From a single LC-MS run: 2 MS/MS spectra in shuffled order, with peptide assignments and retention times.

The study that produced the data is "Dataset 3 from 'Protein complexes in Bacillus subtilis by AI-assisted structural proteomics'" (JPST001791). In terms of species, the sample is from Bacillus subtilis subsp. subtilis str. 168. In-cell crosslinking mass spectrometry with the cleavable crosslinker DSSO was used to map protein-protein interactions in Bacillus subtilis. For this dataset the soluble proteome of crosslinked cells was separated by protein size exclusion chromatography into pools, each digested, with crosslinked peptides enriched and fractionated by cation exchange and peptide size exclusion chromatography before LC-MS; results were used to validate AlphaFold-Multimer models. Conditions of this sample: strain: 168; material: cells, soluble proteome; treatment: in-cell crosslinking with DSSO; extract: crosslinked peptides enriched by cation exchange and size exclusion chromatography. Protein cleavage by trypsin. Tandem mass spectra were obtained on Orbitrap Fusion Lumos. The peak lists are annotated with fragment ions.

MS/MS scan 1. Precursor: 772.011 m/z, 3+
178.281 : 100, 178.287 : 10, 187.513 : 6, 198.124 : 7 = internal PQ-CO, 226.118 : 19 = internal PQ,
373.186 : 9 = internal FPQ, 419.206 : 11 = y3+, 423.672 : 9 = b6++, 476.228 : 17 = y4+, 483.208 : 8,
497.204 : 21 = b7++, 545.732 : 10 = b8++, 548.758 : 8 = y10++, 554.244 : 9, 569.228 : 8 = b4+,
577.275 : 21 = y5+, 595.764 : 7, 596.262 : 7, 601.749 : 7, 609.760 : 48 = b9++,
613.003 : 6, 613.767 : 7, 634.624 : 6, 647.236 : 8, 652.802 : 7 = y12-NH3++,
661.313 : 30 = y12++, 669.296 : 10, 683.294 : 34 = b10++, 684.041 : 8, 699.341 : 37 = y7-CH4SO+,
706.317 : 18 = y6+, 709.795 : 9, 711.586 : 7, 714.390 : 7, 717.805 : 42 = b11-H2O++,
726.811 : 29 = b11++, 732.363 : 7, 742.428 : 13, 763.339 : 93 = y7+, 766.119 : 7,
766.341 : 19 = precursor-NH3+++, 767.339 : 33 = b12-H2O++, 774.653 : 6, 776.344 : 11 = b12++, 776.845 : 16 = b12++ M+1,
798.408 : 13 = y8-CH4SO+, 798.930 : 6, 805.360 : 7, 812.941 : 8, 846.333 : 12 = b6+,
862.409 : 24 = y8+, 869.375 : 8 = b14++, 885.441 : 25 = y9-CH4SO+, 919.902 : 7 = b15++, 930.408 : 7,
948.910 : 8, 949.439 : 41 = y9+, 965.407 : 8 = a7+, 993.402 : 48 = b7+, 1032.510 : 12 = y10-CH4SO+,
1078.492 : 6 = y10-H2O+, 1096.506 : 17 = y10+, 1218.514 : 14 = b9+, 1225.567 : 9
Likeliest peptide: FM[Oxidation]HHYNFPQFSVGETGPM[Oxidation]R
ID confidence: 99%
Recorded at 16.5 min

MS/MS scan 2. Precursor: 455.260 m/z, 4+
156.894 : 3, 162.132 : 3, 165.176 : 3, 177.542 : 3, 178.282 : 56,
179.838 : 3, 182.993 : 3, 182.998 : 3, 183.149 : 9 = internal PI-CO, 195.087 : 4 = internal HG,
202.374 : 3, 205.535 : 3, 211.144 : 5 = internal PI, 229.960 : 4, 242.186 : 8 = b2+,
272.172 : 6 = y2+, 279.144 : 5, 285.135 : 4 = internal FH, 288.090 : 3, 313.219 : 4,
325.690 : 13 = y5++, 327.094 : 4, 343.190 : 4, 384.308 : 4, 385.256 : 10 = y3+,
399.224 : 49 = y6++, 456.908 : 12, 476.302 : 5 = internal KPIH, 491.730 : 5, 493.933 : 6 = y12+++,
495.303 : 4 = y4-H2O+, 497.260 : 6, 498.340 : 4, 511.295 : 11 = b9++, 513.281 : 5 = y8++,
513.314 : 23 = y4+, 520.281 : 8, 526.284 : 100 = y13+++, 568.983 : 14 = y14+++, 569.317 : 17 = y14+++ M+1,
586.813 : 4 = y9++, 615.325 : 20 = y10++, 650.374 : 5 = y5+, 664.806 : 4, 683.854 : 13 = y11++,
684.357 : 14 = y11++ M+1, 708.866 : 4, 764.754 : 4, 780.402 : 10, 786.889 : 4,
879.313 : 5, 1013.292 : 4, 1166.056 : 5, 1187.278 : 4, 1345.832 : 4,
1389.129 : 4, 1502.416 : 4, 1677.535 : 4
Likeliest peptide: IKPIHGFIDFHQIPR
ID confidence: 99%
Recorded at 16.5 min